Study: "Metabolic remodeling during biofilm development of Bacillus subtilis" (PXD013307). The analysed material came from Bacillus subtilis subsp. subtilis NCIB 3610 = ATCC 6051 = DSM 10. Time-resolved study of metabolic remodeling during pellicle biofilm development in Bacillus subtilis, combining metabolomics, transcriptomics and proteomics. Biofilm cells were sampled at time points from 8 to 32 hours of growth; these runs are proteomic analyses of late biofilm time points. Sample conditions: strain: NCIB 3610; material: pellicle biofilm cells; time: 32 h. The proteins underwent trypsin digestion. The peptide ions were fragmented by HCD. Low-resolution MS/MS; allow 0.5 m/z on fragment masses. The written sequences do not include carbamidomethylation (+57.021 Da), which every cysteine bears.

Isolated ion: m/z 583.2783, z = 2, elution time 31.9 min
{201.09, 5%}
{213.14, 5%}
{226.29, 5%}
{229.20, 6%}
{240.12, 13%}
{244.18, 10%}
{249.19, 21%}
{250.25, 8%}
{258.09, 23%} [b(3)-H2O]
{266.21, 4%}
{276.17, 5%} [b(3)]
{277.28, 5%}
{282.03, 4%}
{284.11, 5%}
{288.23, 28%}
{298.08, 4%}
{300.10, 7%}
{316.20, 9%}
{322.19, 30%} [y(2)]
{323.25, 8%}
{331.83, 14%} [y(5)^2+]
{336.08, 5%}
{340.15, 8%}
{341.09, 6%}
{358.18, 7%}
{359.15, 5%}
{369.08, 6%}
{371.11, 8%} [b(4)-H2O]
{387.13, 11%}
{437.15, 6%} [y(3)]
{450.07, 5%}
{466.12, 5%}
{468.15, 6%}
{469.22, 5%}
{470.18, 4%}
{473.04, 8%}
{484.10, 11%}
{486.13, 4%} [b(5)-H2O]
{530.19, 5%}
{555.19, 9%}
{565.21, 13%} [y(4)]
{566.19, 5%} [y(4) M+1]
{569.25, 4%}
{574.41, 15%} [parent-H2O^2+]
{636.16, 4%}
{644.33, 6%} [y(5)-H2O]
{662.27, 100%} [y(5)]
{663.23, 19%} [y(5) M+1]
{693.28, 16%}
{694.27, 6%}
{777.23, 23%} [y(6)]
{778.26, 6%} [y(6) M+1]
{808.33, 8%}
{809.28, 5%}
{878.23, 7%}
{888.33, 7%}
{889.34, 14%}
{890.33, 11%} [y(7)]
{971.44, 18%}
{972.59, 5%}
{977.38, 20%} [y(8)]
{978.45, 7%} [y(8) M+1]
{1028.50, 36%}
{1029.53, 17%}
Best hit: STSLDPQDFR [firm, 99%]
PTMs: none
Formula: C49H76N14O19
Precursor mass error: +0.8 ppm
Backbone bonds with an ion: 7 of 9
From protein: Tetraprenyl-beta-curcumene synthase (ytpB, O34707)
Taxon: Bacillus subtilis
Residues the ladder does not order: S1-T2, F9-R10